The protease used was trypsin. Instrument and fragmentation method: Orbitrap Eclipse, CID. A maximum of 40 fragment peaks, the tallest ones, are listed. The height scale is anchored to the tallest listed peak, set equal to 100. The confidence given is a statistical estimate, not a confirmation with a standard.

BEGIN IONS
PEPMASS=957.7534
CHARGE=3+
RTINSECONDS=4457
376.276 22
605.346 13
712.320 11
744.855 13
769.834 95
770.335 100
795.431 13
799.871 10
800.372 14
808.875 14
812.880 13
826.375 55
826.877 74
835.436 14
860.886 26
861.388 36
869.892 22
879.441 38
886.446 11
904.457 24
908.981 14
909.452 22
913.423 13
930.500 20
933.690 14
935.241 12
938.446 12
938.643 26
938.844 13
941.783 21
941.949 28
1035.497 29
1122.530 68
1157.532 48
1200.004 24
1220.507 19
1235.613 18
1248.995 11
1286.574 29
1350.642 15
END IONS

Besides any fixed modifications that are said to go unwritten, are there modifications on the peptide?
Yes. What should be reported: a TMT 6/10/11-plex tag on the N-terminus, phosphorylation on S15 and a TMT 6/10/11-plex tag on K20.

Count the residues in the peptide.
Its length is 20 residues.

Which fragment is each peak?
376.276 [y1], 605.346 [y3], 712.320 [b10^2], 769.834 [b11^2], 770.335 [b11^2 13C], 808.875 [y12-98^2], 826.375 [b12^2], 826.877 [b12^2 13C], 835.436 [y5], 860.886 [b13-18^2], 861.388 [b13-18^2 13C], 869.892 [b13^2], 879.441 [b6], 904.457 [y6-98], 1035.497 [y7-98], 1122.530 [y8-98], 1157.532 [b8], 1220.507 [y8], 1235.613 [y9-98], 1286.574 [b9], 1350.642 [y10-98]

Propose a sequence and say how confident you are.
1. (tmt)-YQGSVDYDEHDISMS(ph)TENDK(tmt) (0.95)